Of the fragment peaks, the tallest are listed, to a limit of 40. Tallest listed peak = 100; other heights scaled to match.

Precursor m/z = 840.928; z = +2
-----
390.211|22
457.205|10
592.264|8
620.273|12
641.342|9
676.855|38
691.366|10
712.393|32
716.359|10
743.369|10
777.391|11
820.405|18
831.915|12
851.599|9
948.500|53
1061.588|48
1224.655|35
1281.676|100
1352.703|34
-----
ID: AGEAAGYIKETTVEGGK
Match probability: 90%
Molecular formula: C72H117N19O27
Calculated monoisotopic mass: 1679.8366 Da
Cleavages seen: 7 of 16
Precursor neutral mass: 1679.841 Da
Assignments: b6 457.205 | b7 620.273 | y12++ 641.342 | y13++ 676.855 | y7 691.366 | y8 820.405 | prec-H2O++ 831.915 | y9 948.500 | y10 1061.588 | y11 1224.655 | y12 1281.676 | y13 1352.703

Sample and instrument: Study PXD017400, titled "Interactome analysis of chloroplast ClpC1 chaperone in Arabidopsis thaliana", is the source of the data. Taxonomy: Arabidopsis thaliana. The proteins underwent trypsin digestion. Which instrument? Q Exactive.